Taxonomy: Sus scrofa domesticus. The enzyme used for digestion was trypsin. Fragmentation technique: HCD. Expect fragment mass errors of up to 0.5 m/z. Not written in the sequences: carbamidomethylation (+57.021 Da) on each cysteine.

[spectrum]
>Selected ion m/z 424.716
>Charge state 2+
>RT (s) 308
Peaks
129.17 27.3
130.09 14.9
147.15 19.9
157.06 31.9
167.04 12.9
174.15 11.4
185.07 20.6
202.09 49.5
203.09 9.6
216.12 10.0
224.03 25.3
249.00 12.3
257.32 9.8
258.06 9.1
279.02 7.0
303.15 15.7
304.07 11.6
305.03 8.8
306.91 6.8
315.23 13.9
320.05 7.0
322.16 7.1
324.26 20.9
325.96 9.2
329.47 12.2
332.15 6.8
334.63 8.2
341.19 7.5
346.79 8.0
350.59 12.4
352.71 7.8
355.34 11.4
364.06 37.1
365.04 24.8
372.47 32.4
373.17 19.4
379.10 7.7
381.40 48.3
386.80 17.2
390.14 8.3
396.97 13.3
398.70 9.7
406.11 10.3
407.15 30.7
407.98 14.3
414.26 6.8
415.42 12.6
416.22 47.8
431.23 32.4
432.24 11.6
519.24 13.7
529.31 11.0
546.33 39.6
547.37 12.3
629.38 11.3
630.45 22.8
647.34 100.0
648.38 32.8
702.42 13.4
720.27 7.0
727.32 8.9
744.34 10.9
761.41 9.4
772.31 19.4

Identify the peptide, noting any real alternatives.
SNTDRQK
Match probability: 0.99

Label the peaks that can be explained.
147.15 = y1; 431.23 = y3; 546.33 = y4; 647.34 = y5; 324.26 = y5²⁺; 761.41 = y6; 381.40 = y6²⁺; 202.09 = b2; 303.15 = b3; 702.42 = b6; 414.26 = y3-NH3; 529.31 = y4-NH3; 629.38 = y5-H2O; 744.34 = y6-NH3; 185.07 = b2-NH3; 174.15 = a2; 432.24 = y3 M+1; 547.37 = y4 M+1; 648.38 = y5 M+1

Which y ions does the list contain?
y1, y3, y4, y5 and y6.

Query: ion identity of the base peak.
m/z 647.34 represents y5, namely the last 5 residues (TDRQK), charge 1+.

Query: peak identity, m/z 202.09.
m/z 202.09 is assigned as b2, that is, the first 2 residues (SN), charge 1+.

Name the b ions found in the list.
b2, b3 and b6.